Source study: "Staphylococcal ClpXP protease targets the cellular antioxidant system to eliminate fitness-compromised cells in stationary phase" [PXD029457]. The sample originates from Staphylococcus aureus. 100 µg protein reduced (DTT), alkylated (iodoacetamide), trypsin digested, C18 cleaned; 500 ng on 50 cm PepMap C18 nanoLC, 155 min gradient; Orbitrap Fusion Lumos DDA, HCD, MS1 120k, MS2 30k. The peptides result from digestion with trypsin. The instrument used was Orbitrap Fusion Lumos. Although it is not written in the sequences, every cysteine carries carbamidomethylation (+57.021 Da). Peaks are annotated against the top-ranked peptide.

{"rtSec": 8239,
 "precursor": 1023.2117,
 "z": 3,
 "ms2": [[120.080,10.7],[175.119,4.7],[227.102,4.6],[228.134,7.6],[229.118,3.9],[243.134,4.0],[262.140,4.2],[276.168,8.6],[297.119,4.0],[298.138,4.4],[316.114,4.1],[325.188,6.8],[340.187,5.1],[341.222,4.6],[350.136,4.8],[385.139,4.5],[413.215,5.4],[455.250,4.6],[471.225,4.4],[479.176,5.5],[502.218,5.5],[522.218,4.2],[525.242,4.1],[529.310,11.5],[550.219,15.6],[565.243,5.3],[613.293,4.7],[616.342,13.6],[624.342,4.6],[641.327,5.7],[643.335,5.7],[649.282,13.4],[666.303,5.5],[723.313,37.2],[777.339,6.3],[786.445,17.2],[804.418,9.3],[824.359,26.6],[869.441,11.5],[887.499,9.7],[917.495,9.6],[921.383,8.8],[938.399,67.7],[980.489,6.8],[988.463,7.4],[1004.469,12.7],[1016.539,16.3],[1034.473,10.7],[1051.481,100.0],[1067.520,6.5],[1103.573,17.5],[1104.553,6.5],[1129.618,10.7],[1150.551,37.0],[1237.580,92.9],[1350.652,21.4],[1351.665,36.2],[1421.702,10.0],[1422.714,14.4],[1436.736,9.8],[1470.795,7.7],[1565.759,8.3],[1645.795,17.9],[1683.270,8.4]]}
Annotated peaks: y1 (175.119), y4 (529.310), y5 (616.342), y7 (786.445), y8 (887.499), y9 (1016.539), y10 (1129.618)
Matches: {"DVPQVTLSNDTTNIVEVLIETGISPSK(ac)R": "less likely"}
Precursor neutral mass: 3066.613 Da